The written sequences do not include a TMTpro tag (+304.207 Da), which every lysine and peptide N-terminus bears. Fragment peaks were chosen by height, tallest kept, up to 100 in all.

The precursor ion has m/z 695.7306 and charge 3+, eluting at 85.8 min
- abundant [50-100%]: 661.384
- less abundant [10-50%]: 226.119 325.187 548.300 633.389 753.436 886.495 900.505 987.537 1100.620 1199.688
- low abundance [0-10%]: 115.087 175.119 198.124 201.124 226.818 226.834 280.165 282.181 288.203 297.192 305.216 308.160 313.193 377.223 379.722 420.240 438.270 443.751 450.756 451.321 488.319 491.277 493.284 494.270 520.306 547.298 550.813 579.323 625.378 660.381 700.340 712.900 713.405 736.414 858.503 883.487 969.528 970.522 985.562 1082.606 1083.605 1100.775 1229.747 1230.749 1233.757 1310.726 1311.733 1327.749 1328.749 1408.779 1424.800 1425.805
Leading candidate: DAGIPQVLSFGAHSLLR
Assignment confidence: 0.99
Modified residues: only the fixed ones; Molecular formula: C88[13C]7H154N24[15N]2O26; Matched intensity: 88%; Protein's organism: Bdellovibrio bacteriovorus
Annotation: 175.119 [y1+], 288.203 [y2+], 488.319 [y4+], 625.378 [y5+], 313.193 [y5++], 753.436 [y7+], 377.223 [y7++], 900.505 [y8+], 450.756 [y8++], 987.537 [y9+], 494.270 [y9++], 1100.620 [y10+], 550.813 [y10++], 1199.688 [y11+], 1327.749 [y12+], 1424.800 [y13+], 712.900 [y13++], 420.240 [b1+], 491.277 [b2+], 548.300 [b3+], 661.384 [b4+], 886.495 [b6+], 985.562 [b7+], 736.414 [y7-NH3+], 969.528 [y9-H2O+], 1082.606 [y10-H2O+], 1310.726 [y12-NH3+], 520.306 [a3+], 633.389 [a4+], 858.503 [a6+], 198.124 [internal PQ-CO], 201.124 [internal LS], 226.119 [internal PQ], 325.187 [internal PQV], 438.270 [internal IPQV], 305.216 [cleaved tag], 1311.733 [y12-NH3+ 13C], 1328.749 [y12+ 13C], 1425.805 [y13+ 13C]

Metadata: Source organism: Bdellovibrio bacteriovorus HD100. Sample details: strain: HD100 and K-12 MG1655; material: cell pellet; genotype: wild type; medium: Ca/HEPES buffer. Digestion of the proteins employed trypsin. Recorded on Orbitrap Fusion Lumos.